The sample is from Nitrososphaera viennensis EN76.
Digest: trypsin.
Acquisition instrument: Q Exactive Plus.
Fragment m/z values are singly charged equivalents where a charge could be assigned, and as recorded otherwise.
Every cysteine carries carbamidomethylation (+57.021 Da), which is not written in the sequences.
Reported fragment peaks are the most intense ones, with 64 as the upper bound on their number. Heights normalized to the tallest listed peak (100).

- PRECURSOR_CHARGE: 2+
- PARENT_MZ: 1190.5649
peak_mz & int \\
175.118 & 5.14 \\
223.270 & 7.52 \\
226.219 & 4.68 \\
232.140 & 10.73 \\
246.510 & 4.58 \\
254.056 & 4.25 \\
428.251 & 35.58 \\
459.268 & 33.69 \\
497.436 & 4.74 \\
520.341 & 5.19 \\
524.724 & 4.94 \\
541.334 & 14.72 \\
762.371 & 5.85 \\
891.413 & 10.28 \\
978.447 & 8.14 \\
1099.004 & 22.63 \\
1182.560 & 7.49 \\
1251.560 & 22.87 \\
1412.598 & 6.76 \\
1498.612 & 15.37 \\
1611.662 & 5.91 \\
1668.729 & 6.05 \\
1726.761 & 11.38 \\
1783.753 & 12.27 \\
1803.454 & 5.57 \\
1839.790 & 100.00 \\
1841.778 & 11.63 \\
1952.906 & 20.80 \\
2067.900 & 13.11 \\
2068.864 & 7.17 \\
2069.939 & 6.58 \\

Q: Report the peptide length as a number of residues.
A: 23 residues in total.

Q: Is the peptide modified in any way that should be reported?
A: Negative.

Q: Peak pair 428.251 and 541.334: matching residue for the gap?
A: The step is 113.083; leucine or isoleucine (L/I) has residue mass 113.084 and matches it.

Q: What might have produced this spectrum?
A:
1. AIKDLGGGGLSCCLSETSDNLGR	0.99

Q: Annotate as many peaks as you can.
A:
y1 +R 175.12
y2 +G 232.14
y4 +NL 459.27
y7 +TSD 762.37
y8 +E 891.41
y9 +S 978.45
y11 +CL 1251.56
y13 +SC 1498.61
y15 +GL 1668.73
y18 +GGG 1839.79
y20 +DL 2067.90
b4 428.25
b5 +L 541.33

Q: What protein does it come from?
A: Phosphoribosylformylglycinamidine synthase subunit PurL (purL, A0A060HNR8), residues 263 to 285.

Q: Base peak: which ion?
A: m/z 1839.790 = y18; the last 18 residues (GGGGLSCCLSETSDNLGR), charge 1+.